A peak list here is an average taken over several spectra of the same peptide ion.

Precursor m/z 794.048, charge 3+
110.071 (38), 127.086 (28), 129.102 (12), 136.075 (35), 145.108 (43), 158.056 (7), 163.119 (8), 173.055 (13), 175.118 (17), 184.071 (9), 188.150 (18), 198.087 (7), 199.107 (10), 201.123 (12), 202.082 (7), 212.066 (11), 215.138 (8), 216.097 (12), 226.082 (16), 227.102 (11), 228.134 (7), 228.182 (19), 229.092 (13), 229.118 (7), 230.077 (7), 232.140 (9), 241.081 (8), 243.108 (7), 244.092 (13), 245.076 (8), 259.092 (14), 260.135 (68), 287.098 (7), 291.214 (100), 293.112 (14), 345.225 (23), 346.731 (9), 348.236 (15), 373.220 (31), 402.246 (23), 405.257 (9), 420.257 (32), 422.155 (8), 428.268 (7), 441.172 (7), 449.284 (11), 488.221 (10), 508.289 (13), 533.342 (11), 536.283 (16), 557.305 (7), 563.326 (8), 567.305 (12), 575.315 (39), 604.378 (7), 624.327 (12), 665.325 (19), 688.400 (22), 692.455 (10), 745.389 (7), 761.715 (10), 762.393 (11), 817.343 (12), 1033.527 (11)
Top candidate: (+144.10)-DIYEELENS(+79.97)QNEK(+144.10)EK(+144.10)
Assignment confidence: near certain, 99%
Chemical formula: C90[13C]9H159N23[15N]3O39P
Backbone bonds with an ion: 7 of 14
Peak labels:
110.071 38 unknown
127.086 28 unknown
129.102 12 unknown
136.075 35 immonium Y
145.108 43 intact tag
158.056 7 unknown
163.119 8 unknown
173.055 13 unknown
175.118 17 unknown
184.071 9 unknown
188.150 18 unknown
198.087 7 unknown
199.107 10 unknown
201.123 12 unknown
202.082 7 unknown
212.066 11 unknown
215.138 8 unknown
216.097 12 unknown
226.082 16 unknown
227.102 11 unknown
228.134 7 unknown
228.182 19 unknown
229.092 13 unknown
229.118 7 unknown
230.077 7 unknown
232.140 9 a1
241.081 8 unknown
243.108 7 unknown
244.092 13 unknown
245.076 8 unknown
259.092 14 unknown
260.135 68 b1
287.098 7 unknown
291.214 100 y1
293.112 14 unknown
345.225 23 a2
346.731 9 y3 2+
348.236 15 unknown
373.220 31 b2
402.246 23 y2-H2O
405.257 9 unknown
420.257 32 y2
422.155 8 int. YEE
428.268 7 unknown
441.172 7 unknown
449.284 11 unknown
488.221 10 unknown
508.289 13 a3
533.342 11 unknown
536.283 16 b3
557.305 7 unknown
563.326 8 unknown
567.305 12 unknown
575.315 39 unknown
604.378 7 unknown
624.327 12 unknown
665.325 19 b4
688.400 22 unknown
692.455 10 y3
745.389 7 unknown
761.715 10 unknown
762.393 11 unknown
817.343 12 unknown
1033.527 11 unknown

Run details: The sample was sourced from Plasmodium falciparum. Precursor fragmentation: HCD.